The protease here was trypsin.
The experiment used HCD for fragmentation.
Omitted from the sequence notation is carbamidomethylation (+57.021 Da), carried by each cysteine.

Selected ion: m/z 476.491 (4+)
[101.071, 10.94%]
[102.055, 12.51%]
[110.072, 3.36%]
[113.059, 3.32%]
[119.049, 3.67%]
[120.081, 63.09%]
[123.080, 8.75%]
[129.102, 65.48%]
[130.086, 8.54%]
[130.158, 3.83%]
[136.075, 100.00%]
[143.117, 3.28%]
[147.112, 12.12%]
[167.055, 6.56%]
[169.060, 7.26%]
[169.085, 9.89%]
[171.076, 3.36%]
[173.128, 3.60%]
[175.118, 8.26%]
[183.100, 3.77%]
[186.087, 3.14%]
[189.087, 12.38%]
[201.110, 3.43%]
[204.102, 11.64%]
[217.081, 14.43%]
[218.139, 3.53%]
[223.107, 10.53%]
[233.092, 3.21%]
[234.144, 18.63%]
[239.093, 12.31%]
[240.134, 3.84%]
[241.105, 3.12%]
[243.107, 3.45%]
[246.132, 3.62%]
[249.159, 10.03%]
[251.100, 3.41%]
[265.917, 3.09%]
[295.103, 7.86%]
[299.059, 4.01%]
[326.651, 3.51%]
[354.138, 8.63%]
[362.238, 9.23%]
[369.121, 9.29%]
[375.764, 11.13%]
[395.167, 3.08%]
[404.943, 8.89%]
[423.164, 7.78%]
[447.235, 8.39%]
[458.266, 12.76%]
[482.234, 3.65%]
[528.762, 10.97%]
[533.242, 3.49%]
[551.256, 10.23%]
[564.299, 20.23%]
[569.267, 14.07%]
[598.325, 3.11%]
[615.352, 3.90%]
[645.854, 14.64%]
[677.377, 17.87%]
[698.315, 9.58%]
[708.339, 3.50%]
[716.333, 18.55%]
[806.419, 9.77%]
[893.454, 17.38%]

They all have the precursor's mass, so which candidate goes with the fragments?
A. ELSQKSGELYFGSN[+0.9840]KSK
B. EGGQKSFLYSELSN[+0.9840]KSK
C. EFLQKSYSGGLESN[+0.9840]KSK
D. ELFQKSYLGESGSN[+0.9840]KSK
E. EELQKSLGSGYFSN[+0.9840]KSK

EGGQKSFLYSELSN[+0.9840]KSK, candidate B. Matched b and y ions stand at 4 for A, 9 for B, 5 for C, 5 for D and 4 for E.

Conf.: 0.99
Assignments: 136.075: Y immonium; 129.102: y_1-H2O; 120.081: F immonium; 564.299: y_5; 234.144: y_2; 716.333: b_7-H2O; 677.377: y_6; 893.454: y_8; 217.081: SE internal; 569.267: b_6-H2O; 102.055: a_1; 189.087: SE-CO internal; 147.112: y_1; 528.762: y_9(2+); 101.071: Q immonium; 223.107: YS-CO internal; 806.419: y_7; 362.238: y_3; 354.138: b_4-H2O; 130.086: y_1-NH3; 447.235: y_8(2+); 169.060: b_2-H2O; 482.234: b_5-H2O; 243.107: GGQ internal; 251.100: YS internal; 233.092: YS-H2O internal; 186.087: GQ internal